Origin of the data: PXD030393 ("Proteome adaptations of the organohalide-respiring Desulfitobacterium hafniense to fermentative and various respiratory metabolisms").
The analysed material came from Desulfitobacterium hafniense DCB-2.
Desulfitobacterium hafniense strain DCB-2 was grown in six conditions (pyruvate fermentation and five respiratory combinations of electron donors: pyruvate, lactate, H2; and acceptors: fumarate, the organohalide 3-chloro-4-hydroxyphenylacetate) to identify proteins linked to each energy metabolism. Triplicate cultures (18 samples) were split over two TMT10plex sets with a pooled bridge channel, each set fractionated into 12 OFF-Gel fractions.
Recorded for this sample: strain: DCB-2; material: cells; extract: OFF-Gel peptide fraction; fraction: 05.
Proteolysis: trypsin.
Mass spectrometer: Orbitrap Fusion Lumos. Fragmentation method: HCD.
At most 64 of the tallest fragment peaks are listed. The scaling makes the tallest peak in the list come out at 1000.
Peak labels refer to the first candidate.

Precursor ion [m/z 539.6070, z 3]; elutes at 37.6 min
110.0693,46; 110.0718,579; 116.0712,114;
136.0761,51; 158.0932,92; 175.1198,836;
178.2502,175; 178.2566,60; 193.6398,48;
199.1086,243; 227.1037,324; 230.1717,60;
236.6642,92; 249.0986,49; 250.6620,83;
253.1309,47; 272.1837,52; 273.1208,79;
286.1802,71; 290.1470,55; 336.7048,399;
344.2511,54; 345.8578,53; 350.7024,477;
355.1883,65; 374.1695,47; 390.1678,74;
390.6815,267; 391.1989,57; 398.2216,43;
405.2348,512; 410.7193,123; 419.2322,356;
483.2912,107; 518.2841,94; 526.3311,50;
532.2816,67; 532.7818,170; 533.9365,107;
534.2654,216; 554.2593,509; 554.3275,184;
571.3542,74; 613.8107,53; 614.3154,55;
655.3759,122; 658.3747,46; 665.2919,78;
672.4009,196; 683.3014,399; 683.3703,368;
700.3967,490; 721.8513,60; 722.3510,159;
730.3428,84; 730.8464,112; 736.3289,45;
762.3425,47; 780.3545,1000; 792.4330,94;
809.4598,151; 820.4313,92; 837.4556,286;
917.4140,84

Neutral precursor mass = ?
Multiplying (m/z − 1.00728) by 3 gives a neutral mass of 1615.799 Da.

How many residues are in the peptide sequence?
11 residues in total.

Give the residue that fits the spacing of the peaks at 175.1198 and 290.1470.
The match is aspartate (D): gap 115.0272, residue mass 115.0269.

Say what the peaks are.
y1 at 175.1198 | y2 at 290.1470 | y3 at 391.1989 | y4 at 554.2593 | y5 at 683.3014 | y6 at 780.3545 | y6^2 at 390.6815 | y7 at 917.4140 | b1^2 at 193.6398 | b2^2 at 250.6620 | b3 at 571.3542 | b3^2 at 286.1802 | b4 at 700.3967 | b4^2 at 350.7024 | b5 at 837.4556 | b5^2 at 419.2322 | b7^2 at 532.2816 | b8^2 at 613.8107 | b10^2 at 721.8513 | y1-NH3 at 158.0932 | y2-NH3 at 273.1208 | y3-NH3 at 374.1695 | y5-H2O at 665.2919 | y6-H2O at 762.3425 | b2-NH3 at 483.2912 | b3-NH3 at 554.3275 | b4-NH3 at 683.3703 | b5-NH3 at 820.4313 | b5-NH3^2 at 410.7193 | a4 at 672.4009 | a5 at 809.4598 | p-NH3^3 at 533.9365 | int(PE-CO) at 199.1086 | int(PE) at 227.1037 | int(PEY) at 390.1678 | imm H at 110.0718 | imm Y at 136.0761 | cleaved tag at 230.1717 | b8^2 M+1 at 614.3154

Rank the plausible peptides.
- [TMT6plex]-RNAEHPEYTDR 99%